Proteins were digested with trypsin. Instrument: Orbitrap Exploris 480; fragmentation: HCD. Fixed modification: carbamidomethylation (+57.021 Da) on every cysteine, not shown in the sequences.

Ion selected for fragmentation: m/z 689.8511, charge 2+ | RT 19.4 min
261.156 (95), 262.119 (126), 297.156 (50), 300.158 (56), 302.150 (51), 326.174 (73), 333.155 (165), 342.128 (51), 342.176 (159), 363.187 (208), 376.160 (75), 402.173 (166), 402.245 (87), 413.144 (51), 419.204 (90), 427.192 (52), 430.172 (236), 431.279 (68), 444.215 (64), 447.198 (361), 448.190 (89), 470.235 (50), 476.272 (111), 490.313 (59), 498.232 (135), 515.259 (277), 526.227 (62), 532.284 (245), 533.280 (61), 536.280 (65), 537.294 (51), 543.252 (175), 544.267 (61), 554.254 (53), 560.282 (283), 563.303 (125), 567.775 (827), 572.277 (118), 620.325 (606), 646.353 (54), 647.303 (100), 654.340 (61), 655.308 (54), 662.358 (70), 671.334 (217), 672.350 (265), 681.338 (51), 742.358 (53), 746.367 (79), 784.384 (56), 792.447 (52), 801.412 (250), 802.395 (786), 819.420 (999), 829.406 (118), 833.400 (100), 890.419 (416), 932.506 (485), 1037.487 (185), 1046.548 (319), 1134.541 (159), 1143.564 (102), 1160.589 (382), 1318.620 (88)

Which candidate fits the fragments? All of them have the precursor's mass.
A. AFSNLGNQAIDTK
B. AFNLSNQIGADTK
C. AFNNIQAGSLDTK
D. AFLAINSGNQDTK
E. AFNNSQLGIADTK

Choice C, AFNNIQAGSLDTK.

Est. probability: 0.99
Annotated peaks: int FN 262.119; y6-NH3++ 302.150; b3 333.155; int NNI 342.176; y3 363.187; int FNN 376.160; a4 419.204; b4-NH3 430.172; b4 447.198; int NNIQ 470.235; y4 476.272; y10-NH3++ 515.259; a5 532.284; b5-NH3 543.252; b5 560.282; y5 563.303; y6 620.325; precursor-NH3++ 681.338; b7-NH3 742.358; y8-H2O 801.412; y8-NH3 802.395; y8 819.420; y9 932.506; y10 1046.548; y11-NH3 1143.564; y11 1160.589
Likely interfering peptide: DEPFGSVDGDVNK, charge 2, m/z 689.81; its peaks: y2 261.156; b3 342.128; y6 647.303; y7 746.367; y8 833.400; y9 890.419; y10 1037.487; y11 1134.541